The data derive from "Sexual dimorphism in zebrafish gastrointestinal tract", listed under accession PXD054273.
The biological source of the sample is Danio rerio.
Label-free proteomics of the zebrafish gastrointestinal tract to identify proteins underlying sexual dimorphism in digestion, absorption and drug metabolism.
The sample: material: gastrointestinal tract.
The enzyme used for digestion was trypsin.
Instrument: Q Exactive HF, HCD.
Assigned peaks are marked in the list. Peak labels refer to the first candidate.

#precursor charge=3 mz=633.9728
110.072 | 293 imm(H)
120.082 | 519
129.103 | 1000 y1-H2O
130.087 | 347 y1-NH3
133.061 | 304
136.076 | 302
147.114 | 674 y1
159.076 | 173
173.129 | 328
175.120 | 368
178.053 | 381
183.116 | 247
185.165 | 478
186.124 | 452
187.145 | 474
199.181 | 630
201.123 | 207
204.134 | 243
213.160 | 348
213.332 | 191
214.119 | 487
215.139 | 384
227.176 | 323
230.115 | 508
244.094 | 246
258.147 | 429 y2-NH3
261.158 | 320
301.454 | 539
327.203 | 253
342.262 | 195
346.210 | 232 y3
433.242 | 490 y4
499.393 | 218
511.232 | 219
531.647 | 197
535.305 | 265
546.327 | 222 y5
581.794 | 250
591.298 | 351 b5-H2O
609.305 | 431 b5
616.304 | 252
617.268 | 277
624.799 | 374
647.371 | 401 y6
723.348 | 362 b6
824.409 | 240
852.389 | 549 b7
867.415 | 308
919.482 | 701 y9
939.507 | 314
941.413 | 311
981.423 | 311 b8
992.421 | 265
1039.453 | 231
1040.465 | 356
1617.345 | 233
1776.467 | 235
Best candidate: H(+57.02)DLSVNEEGSQTISAQK - possible, 40%; else HD(+57.02)LSVNEEGSQTISAQK - unlikely, 20%; else (+57.02)-HDLSVNEEGSQTISAQK - unlikely, 15%
The doubt is over which residue is modified.